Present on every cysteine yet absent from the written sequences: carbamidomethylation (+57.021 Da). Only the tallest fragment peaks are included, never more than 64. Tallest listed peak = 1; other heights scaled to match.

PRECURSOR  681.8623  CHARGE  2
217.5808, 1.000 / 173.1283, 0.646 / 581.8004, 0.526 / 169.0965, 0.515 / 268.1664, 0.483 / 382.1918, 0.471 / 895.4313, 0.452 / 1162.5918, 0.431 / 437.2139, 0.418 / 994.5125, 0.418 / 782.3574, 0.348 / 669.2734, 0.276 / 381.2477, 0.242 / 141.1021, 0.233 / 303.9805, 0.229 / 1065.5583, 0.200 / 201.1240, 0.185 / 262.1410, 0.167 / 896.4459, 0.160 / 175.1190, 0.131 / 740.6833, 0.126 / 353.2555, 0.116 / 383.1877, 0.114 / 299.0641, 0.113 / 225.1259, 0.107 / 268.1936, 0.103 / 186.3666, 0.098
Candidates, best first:
1. TVPAVIIYEDDK, 99%
Formula: C62H99N13O21; Error: +1.6 ppm; Share of listed intensity explained: 62%; Bond coverage: 7 of 11; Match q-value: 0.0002; Order not shown by the fragments: T1-V2, Y8-D10, D11-K12
Ion assignments:
173.1283: a2
581.8004: y10(2+)
169.0965: int(PA)
268.1664: int(VPA)
895.4313: y7
1162.5918: y10
994.5125: y8
782.3574: y6
669.2734: y5
381.2477: int(PAVI)
141.1021: int(PA-28)
1065.5583: y9
201.1240: b2
262.1410: y2

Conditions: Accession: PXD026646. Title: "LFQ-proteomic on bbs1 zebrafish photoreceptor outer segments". Species sampled: Danio rerio. Conditions of this sample: material: photoreceptor outer segments (retina); genotype: bbs1 knockout; time: adult, 5 months; extract: sucrose gradient enriched outer segments. The proteins had been digested by trypsin. Setup: Q Exactive HF, HCD.